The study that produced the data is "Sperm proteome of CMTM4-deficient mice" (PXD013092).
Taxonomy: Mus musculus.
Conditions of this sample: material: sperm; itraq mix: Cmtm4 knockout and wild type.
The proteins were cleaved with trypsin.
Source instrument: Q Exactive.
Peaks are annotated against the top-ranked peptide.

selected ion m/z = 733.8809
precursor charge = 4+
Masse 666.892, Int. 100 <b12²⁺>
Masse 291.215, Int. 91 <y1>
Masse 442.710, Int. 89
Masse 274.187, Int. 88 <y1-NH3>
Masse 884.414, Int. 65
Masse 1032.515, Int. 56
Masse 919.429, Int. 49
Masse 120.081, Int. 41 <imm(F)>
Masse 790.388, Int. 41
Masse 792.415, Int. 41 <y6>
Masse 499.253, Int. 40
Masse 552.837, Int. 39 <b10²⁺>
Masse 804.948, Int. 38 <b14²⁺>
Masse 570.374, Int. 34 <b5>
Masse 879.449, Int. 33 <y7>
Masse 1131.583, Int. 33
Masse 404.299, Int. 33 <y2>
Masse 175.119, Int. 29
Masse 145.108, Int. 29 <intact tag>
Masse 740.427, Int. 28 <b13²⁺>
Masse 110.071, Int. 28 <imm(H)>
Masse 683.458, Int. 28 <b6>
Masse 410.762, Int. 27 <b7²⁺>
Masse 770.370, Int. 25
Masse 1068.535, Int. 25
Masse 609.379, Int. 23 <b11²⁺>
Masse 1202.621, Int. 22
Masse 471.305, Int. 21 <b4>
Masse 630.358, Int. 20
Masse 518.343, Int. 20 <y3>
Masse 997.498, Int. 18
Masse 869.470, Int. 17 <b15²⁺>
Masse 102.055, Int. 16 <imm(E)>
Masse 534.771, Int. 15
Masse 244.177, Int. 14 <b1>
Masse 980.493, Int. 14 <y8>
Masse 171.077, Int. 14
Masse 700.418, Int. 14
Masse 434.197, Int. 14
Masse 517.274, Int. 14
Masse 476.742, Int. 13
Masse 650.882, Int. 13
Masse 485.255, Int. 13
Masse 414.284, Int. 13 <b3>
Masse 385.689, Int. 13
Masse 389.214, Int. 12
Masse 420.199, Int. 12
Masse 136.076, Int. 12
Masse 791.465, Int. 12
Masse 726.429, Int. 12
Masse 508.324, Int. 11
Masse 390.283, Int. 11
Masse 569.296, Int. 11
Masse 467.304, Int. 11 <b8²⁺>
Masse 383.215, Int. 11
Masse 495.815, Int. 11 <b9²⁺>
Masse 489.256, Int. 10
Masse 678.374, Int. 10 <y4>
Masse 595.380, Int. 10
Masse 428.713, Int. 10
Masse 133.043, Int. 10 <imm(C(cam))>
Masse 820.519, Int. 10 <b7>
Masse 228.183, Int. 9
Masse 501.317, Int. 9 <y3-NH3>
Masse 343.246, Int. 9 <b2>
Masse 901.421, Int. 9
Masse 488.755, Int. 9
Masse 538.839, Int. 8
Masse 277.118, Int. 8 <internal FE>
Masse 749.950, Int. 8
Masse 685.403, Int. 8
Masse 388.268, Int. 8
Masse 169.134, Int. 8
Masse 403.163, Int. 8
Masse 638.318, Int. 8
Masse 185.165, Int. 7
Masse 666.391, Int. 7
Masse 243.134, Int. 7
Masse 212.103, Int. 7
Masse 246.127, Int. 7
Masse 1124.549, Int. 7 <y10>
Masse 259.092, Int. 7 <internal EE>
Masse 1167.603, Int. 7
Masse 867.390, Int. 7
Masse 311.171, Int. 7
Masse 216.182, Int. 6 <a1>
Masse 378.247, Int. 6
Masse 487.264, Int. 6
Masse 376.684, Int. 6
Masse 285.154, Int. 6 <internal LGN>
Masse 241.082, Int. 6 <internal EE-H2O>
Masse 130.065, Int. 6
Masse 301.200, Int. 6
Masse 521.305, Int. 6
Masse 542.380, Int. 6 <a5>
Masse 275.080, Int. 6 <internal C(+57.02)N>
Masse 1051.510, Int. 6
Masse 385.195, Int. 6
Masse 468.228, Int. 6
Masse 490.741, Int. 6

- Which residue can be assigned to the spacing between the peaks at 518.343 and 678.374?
  The gap comes to 160.031. The residue that fits is cysteine (C) with carbamidomethylation, residue mass 160.031.

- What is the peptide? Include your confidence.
  (+144.10)-VVAGVLHLGNIDFEEAGSTSGGC(+57.02)NLK(+144.10)
Assignment confidence: very high, 99%

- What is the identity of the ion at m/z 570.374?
  The m/z 570.374 peak is b5, meaning the first 5 residues (VVAGV), charge 1+.

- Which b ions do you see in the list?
  b1, b2, b3, b4, b5, b6, b7, b8, b9, b10, b11, b12, b13, b14 and b15.